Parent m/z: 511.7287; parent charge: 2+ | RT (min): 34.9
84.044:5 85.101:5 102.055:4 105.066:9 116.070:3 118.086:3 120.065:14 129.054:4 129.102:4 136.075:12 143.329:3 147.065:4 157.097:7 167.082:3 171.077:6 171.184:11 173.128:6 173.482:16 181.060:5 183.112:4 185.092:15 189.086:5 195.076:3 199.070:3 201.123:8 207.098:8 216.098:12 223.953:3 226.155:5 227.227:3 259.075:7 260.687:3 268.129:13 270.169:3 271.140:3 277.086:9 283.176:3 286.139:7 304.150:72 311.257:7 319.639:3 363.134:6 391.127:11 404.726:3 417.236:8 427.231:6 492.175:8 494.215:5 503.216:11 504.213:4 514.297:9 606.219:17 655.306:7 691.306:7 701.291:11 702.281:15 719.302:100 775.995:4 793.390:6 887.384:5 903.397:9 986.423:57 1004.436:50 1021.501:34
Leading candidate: SQM[+15.9949]ENLPST (99%)
Chemical formula: C40H67N11O18S; Theoretical neutral mass: 1021.4386 Da; Precursor error: +4.1 ppm; Bond coverage: 7 of 8; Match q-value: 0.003; Protein's organism: Homo sapiens; Order taken from the database: S1-Q2
Marked peaks:
ion	m/z
y1	120.065
y2	207.098
y3	304.150
y4	417.236
b2	216.098
b3	363.134
b4	492.175
b5	606.219
b6	719.302
y1-H2O	102.055
y2-H2O	189.086
y3-H2O	286.139
b2-NH3	199.070
b6-CH4SO	655.306
b6-H2O	701.291
b6-NH3	702.281
a6	691.306
prec-NH3++	503.216
int PS-CO	157.097
int PS-H2O	167.082
int PS	185.092
int M[+15.9949]E-H2O	259.075
int M[+15.9949]E	277.086
int M[+15.9949]EN	391.127
int M[+15.9949]ENL	504.213
Imm-E-H2O	84.044

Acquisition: This sample is of Homo sapiens origin. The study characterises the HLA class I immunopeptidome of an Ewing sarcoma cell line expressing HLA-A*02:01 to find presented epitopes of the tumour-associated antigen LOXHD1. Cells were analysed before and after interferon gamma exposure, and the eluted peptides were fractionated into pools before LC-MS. Recorded for this sample: run type: fraction series; strain: SK-N-MC expressing HLA-A*02:01; material: cells; health: Ewing sarcoma; treatment: untreated; extract: HLA class I peptides (bb7.2 immunoprecipitation); fraction: 1. Enzyme: none (no digestion step). The instrument in this experiment was Orbitrap Fusion.